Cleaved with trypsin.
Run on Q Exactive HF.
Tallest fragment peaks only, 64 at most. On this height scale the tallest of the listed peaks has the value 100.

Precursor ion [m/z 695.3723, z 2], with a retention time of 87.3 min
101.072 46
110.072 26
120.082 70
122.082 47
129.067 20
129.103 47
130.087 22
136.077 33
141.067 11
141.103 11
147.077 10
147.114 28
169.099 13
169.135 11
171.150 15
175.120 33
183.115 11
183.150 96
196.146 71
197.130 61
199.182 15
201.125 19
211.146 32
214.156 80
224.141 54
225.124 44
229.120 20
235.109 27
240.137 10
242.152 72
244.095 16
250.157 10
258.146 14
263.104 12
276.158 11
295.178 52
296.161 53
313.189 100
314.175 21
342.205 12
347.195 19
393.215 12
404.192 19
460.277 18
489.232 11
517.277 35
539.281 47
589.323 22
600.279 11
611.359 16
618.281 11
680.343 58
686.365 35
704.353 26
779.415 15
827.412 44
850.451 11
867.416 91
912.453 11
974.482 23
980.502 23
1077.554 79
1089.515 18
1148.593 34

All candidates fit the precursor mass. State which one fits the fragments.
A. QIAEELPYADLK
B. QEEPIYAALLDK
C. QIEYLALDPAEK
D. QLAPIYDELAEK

Pick D, QLAPIYDELAEK. b and y ion matches: 6 for A, 1 for B, 5 for C and 13 for D.

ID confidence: 99%
Interpreted peaks:
mz,ion
101.072,a1
129.103,y1-H2O
130.087,y1-NH3
136.077,imm Y
141.103,internal-AP-CO
147.114,y1
169.099,internal-AP
183.150,internal-PI-CO
211.146,internal-PI
214.156,a2
224.141,b2-H2O
225.124,b2-NH3
242.152,b2
258.146,y2-H2O
276.158,y2
295.178,b3-H2O
296.161,b3-NH3
313.189,b3
314.175,internal-ELA
347.195,y3
393.215,b4-NH3
460.277,y4
539.281,y9++
589.323,y5
618.281,internal-PIYDE
686.365,parent-H2O++
704.353,y6
867.416,y7
912.453,b8-H2O
980.502,y8
1077.554,y9
1148.593,y10
Further peaks fit a co-eluting peptide: SSQDFFYLNDR [z=2] - y1 175.120, y3 404.192, y4 517.277, y5 680.343, y6 827.412, y7 974.482